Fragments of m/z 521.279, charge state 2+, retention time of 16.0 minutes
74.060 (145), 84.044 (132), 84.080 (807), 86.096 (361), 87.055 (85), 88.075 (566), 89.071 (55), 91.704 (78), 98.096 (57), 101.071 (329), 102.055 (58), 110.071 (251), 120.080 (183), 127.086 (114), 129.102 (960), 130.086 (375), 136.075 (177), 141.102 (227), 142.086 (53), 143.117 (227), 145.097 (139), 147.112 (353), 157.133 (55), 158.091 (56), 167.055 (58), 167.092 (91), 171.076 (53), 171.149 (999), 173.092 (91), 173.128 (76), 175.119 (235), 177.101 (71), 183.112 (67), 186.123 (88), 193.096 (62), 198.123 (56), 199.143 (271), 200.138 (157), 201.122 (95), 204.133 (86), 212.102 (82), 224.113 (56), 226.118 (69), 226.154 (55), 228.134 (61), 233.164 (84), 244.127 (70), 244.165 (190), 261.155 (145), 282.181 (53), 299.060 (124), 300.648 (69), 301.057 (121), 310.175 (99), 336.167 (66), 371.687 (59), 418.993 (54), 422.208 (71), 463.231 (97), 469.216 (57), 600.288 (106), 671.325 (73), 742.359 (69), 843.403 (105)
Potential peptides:
1) VVTAAHC[+57.0215]GVK - 0.99
PTMs: carbamidomethylation on C7; Molecular formula: C44H76N14O13S; Matched intensity: 49%; Bond coverage: 6 of 9; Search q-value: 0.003; Specificity: one end was not made by the enzyme; Order not fixed by the main ion series: C7-V9
Peaks accounted for:
74.060 145 immonium T
84.044 132 ?
84.080 807 immonium K-NH3
86.096 361 ?
87.055 85 ?
88.075 566 ?
89.071 55 ?
91.704 78 ?
98.096 57 ?
101.071 329 ?
102.055 58 ?
110.071 251 immonium H
120.080 183 ?
127.086 114 ?
129.102 960 y1-H2O
130.086 375 y1-NH3
136.075 177 ?
141.102 227 ?
142.086 53 ?
143.117 227 ?
145.097 139 ?
147.112 353 y1
157.133 55 ?
158.091 56 ?
167.055 58 ?
167.092 91 ?
171.076 53 ?
171.149 999 a2
173.092 91 ?
173.128 76 ?
175.119 235 ?
177.101 71 ?
183.112 67 ?
186.123 88 ?
193.096 62 ?
198.123 56 ?
199.143 271 b2
200.138 157 ?
201.122 95 ?
204.133 86 ?
212.102 82 ?
224.113 56 ?
226.118 69 TAA-H2O internal
226.154 55 ?
228.134 61 ?
233.164 84 ?
244.127 70 TAA internal
244.165 190 ?
261.155 145 ?
282.181 53 b3-H2O
299.060 124 ?
300.648 69 y5^2+
301.057 121 ?
310.175 99 ?
336.167 66 y6^2+
371.687 59 y7^2+
418.993 54 ?
422.208 71 y8^2+
463.231 97 y4
469.216 57 ?
600.288 106 y5
671.325 73 y6
742.359 69 y7
843.403 105 y8

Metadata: Experimental condition: genotype: wild type. The proteins were cleaved with trypsin. Which fragmentation method? HCD.